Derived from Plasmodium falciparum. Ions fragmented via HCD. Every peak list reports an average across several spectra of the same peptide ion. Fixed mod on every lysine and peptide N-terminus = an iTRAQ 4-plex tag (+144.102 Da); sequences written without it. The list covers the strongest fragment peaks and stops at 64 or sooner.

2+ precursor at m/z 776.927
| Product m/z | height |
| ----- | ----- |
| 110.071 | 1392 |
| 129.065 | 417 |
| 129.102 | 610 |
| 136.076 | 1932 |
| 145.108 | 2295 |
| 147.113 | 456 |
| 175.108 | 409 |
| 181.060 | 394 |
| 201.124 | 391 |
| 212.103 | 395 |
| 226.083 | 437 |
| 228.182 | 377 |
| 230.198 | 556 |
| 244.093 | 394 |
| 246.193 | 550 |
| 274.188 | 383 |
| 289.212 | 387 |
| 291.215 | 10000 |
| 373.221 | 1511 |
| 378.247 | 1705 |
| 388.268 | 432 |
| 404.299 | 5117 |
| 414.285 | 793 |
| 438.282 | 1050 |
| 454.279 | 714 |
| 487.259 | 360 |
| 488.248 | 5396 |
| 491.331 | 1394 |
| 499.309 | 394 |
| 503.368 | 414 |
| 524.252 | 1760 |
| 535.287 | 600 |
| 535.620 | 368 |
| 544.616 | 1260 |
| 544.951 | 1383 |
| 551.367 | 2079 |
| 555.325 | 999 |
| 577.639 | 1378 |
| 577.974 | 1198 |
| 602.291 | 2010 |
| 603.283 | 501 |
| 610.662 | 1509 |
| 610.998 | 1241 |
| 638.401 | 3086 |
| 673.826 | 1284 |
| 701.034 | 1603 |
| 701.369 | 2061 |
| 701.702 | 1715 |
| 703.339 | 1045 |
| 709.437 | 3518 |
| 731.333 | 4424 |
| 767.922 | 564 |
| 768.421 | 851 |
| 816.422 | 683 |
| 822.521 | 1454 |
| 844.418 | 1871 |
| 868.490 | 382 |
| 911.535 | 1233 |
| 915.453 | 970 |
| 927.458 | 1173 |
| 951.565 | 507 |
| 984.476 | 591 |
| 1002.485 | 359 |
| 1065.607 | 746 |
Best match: IDDNEIASFIK
Confidence: 0.99
Formula: C64[13C]6H113N15[15N]2O22
Cleavages seen: 9 of 10
Fragment ions:
291.215: y(1)+
404.299: y(2)+
551.367: y(3)+
638.401: y(4)+
709.437: y(5)+
822.521: y(6)+
951.565: y(7)+
1065.607: y(8)+
373.221: b(2)+
488.248: b(3)+
602.291: b(4)+
731.333: b(5)+
844.418: b(6)+
915.453: b(7)+
1002.485: b(8)+
274.188: y(1)-NH3+
984.476: b(8)-H2O+
230.198: a(1)+
703.339: a(5)+
816.422: a(6)+
767.922: p-H2O++
768.421: p-NH3++
226.083: internal NE-H2O
244.093: internal NE
145.108: tag ion